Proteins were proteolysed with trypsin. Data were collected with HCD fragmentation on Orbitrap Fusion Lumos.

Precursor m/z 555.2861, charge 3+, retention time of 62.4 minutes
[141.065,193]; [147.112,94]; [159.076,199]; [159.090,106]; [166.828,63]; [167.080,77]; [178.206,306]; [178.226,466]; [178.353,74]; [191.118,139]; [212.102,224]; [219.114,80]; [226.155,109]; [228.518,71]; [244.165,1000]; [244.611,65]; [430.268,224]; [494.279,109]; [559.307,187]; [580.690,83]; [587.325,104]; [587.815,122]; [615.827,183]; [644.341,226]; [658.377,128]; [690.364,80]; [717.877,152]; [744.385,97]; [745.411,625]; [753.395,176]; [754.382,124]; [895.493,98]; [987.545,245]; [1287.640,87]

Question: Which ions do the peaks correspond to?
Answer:
ion	m/z
y_1	147.112
y_2	244.165
y_4	430.268
y_5	559.307
y_6	658.377
y_7	745.411
y_8	987.545
y_8 2+	494.279
y_9 2+	587.325
y_10 2+	615.827
y_11 2+	644.341
y_12 2+	717.877
y_13 2+	753.395
b_2	159.076
y_2-H2O	226.155
y_13-H2O 2+	744.385
b_2-H2O	141.065
b_3-H2O	212.102
internal AF-CO	191.118
internal AF	219.114
immonium W	159.090

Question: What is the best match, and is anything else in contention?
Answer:
#1 GTAFGGWK(+114.04)SVESVPK, 0.99

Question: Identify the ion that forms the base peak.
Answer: The identity of the m/z 244.165 peak is y_2: the last 2 residues (PK), charge 1+.

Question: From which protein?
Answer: Alcohol dehydrogenase class-3 (ADH5, P11766), residues 316 to 330.

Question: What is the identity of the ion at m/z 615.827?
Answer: m/z 615.827 corresponds to y_10 2+, i.e. the last 10 residues (GWKSVESVPK), charge 2+.